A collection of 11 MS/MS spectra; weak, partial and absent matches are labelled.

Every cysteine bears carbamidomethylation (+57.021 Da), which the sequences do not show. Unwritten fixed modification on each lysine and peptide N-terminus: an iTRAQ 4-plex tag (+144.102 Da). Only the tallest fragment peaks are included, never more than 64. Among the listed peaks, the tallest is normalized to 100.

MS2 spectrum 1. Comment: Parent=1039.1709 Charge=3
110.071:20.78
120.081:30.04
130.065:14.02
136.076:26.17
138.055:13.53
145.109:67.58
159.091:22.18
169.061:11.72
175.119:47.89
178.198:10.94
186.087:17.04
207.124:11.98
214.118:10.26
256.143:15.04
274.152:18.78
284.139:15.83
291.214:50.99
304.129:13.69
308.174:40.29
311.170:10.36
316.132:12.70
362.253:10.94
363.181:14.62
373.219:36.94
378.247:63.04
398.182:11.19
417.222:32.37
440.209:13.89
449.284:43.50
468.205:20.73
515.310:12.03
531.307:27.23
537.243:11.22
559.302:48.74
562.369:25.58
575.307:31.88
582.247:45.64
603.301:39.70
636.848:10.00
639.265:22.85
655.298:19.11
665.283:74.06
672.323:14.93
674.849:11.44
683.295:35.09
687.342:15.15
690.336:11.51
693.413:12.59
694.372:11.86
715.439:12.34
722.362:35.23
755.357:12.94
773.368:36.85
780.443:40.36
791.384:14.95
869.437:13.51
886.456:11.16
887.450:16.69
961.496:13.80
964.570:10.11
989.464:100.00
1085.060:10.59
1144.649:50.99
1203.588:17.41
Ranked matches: unassigned

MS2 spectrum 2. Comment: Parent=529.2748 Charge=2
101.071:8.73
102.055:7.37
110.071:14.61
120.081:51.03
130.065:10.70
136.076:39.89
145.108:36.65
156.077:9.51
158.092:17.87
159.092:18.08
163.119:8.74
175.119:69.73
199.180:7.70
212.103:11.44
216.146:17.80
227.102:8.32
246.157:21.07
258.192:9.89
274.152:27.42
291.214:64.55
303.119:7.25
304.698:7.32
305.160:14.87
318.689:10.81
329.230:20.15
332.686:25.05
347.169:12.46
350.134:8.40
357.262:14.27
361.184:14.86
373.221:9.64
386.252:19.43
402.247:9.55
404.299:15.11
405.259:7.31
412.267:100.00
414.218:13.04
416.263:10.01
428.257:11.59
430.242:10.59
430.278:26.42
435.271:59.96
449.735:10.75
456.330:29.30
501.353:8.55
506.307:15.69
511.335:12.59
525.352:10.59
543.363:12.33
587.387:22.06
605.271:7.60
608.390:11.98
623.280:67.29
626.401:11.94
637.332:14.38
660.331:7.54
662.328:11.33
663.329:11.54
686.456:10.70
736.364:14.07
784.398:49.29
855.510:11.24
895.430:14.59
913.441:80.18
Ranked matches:
1. EFSDIFR - more likely than not, 65%
Annotation: 102.06 immonium E, 120.08 immonium F, 145.11 cleaved tag, 158.09 y1-NH3, 175.12 y1, 246.16 a1, 274.15 b1, 305.16 y2-NH3, 350.13 internal FSD, 435.27 y3, 605.27 b4-H2O, 623.28 b4, 637.33 y5, 736.36 b5, 784.40 y6

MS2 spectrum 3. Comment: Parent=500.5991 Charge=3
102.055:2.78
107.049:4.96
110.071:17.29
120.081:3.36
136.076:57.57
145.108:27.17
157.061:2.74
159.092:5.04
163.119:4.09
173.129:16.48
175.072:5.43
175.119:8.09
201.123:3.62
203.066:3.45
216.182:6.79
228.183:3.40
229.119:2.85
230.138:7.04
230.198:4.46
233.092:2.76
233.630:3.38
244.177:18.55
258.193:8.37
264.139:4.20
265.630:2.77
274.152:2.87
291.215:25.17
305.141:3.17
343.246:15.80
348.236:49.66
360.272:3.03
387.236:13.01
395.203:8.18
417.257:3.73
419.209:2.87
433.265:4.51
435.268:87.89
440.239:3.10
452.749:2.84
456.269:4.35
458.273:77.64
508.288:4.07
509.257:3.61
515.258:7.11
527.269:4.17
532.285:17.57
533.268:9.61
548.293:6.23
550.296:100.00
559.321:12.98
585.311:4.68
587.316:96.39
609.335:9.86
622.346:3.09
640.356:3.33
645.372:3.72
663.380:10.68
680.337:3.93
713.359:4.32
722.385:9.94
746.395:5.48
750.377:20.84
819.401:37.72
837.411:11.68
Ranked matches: no confident match

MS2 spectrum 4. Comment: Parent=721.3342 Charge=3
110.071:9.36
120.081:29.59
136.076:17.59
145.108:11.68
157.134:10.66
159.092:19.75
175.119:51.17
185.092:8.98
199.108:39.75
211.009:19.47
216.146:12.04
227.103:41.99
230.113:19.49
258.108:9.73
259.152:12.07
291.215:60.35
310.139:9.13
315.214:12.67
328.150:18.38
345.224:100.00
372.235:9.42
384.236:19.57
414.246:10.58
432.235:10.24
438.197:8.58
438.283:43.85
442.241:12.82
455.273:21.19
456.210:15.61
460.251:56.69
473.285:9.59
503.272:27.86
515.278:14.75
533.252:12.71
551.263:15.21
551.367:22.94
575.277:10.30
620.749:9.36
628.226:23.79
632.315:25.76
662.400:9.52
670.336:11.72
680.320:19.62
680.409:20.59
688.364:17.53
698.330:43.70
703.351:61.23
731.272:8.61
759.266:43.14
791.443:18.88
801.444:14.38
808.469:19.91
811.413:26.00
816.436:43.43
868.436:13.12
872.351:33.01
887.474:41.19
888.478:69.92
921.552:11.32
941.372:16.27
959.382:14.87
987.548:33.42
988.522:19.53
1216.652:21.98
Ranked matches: no peptide assigned

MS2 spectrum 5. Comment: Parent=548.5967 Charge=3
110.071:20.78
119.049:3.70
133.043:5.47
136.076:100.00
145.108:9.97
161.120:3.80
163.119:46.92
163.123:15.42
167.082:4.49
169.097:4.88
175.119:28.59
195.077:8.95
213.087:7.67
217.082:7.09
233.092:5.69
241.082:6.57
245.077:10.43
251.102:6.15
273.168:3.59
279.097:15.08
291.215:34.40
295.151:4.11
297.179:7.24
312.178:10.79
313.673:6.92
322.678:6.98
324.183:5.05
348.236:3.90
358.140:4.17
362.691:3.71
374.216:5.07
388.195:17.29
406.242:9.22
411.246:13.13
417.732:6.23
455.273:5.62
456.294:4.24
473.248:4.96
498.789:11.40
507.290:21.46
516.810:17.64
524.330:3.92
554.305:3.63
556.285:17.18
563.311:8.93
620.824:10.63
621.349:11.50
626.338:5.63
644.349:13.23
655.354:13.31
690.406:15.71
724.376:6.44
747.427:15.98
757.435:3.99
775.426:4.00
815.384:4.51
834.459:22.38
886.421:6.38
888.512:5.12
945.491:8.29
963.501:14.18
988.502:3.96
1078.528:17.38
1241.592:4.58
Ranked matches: unidentified

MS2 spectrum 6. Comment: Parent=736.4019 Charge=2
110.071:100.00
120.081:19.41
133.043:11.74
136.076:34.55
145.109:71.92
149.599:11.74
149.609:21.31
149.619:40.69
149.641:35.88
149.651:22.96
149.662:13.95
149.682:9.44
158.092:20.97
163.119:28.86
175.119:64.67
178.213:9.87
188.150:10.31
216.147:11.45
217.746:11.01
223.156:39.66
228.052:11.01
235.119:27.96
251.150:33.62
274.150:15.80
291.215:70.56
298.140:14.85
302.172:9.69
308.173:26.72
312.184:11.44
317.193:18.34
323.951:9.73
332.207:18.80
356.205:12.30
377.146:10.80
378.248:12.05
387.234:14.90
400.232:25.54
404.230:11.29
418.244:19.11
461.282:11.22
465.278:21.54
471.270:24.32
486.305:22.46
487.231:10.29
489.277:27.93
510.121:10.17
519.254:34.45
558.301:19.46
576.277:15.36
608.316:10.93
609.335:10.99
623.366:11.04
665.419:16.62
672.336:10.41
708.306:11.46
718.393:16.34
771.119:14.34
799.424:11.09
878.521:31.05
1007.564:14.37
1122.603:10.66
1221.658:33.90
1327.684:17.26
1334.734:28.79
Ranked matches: no reliable match

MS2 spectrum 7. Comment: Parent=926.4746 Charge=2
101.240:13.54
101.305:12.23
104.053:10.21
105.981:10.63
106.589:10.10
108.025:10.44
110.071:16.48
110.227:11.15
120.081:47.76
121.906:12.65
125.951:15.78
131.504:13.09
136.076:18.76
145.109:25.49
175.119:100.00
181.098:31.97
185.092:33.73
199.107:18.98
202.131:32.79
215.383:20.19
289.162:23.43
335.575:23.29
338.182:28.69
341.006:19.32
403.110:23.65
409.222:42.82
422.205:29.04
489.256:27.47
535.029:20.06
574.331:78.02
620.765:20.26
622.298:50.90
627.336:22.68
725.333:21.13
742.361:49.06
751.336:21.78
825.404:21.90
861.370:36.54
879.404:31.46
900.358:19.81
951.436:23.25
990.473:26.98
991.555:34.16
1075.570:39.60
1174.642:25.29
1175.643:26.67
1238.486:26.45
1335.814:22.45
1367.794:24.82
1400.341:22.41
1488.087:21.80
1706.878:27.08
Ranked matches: unidentified

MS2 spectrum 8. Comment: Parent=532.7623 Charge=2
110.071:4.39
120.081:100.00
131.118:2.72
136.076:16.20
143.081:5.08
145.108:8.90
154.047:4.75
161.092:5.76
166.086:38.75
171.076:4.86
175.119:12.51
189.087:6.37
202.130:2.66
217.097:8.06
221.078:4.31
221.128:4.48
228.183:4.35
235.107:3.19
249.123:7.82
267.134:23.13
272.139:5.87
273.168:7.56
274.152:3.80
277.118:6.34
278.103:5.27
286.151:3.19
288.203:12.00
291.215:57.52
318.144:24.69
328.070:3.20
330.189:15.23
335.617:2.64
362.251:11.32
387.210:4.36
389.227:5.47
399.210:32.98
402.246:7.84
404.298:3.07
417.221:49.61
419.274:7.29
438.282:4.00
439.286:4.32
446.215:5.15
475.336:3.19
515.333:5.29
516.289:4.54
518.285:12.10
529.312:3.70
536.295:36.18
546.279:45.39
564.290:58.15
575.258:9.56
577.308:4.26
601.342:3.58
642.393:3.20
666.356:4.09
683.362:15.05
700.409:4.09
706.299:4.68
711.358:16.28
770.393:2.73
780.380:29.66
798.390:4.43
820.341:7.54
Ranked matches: unassigned

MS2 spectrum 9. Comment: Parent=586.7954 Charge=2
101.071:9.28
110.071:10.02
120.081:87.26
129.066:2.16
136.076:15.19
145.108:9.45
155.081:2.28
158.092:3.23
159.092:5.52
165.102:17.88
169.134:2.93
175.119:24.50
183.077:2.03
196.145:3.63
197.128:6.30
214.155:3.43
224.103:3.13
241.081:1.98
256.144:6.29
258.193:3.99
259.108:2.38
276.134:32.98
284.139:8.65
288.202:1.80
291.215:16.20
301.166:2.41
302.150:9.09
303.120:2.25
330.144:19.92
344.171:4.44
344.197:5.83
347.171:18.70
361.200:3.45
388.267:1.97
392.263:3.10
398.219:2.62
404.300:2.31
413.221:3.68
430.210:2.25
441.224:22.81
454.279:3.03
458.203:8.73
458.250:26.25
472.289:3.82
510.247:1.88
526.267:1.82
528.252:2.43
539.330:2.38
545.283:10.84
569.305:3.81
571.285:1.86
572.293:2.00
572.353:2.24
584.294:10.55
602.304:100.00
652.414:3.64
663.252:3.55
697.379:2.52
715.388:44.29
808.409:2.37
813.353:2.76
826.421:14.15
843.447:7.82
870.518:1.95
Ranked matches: unidentified

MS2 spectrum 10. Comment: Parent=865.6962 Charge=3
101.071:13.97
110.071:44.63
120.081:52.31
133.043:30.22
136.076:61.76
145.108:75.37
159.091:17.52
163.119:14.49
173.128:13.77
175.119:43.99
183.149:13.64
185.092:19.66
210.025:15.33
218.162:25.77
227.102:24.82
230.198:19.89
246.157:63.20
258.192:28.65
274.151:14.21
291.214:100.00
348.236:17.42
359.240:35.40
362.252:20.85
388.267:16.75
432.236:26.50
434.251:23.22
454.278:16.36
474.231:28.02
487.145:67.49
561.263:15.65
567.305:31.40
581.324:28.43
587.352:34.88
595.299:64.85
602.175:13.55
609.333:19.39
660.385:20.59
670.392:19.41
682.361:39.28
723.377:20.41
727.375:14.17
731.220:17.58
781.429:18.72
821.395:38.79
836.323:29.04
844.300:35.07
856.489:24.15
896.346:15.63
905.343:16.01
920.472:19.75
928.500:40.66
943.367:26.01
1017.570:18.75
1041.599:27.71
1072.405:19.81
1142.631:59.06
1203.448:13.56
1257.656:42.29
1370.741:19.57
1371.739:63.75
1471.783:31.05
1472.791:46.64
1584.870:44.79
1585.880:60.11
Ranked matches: unassigned

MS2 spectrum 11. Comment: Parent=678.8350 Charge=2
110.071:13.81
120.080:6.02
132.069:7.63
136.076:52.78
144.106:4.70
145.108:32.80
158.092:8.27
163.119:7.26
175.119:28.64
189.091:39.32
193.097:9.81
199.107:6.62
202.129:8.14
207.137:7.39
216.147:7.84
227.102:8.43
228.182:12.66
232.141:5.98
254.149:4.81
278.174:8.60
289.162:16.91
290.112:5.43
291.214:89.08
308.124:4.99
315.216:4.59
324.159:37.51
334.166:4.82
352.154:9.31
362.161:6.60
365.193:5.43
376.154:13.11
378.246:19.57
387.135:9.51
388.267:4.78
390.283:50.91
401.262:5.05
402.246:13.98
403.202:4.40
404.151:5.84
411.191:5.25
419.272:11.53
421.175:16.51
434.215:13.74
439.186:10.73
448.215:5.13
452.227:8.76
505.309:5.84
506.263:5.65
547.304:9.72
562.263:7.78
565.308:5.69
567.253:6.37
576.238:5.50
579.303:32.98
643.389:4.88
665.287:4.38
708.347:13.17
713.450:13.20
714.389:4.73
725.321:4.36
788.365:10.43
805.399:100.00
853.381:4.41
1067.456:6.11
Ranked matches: none found

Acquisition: Derived from Mus musculus. Sample conditions: material: sperm; itraq mix: Cmtm4 knockout and wild type. Digest: trypsin. Data were collected on Q Exactive.